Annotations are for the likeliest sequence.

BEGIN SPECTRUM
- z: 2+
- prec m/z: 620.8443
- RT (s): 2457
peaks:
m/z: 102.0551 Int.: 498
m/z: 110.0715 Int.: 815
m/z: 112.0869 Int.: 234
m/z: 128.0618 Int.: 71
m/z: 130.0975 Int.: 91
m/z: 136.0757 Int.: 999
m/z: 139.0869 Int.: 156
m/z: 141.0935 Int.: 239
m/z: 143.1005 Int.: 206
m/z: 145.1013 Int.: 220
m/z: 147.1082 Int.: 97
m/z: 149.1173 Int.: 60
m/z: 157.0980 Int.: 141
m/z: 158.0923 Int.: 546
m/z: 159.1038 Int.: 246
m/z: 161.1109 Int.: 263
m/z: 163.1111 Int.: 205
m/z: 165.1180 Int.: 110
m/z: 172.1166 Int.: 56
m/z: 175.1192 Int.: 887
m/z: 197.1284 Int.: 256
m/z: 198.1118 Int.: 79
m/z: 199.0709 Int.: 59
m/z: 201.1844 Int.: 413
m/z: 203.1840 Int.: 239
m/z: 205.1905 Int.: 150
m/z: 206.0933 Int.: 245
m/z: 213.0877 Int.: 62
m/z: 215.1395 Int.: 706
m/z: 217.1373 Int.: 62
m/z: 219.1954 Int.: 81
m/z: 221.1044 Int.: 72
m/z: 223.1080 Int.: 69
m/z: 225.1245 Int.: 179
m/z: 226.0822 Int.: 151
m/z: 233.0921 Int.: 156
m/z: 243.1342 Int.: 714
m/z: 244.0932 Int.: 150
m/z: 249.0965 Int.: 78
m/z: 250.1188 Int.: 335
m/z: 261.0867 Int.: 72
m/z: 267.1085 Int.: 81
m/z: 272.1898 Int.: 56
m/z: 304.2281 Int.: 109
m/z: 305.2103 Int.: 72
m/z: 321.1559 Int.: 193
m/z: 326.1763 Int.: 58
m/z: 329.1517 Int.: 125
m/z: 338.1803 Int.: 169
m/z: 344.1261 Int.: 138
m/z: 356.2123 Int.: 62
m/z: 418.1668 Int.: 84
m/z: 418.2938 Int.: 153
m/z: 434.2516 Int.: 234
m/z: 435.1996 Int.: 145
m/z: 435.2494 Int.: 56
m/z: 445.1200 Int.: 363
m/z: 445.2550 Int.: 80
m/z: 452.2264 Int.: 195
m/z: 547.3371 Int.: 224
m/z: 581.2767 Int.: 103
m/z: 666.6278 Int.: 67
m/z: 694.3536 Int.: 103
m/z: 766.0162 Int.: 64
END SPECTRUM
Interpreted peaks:
y1	175.1192
y2	338.1803
y3	452.2264
y4	581.2767
y5	694.3536
b1	418.2938
b2	547.3371
y1-NH3	158.0923
y2-NH3	321.1559
y3-NH3	435.1996
imm. E	102.0551
imm. R-NH3	112.0869
imm. Y	136.0757
cleaved tag	305.2103
Sequences that fit:
  [+304.2054]-IELENYR (firm)
Monoisotopic mass: 1239.6766 Da; Precursor error: -2.1 ppm; Precursor neutral mass: 1239.674 Da

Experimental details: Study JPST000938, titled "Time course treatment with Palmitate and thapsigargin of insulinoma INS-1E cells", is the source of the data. The biological source of the sample is Rattus rattus. The sample: material: INS-1E insulinoma cells; strain: INS-1E. Proteolytic enzyme: trypsin. Tandem mass spectra were obtained on LTQ Orbitrap Velos by means of HCD fragmentation.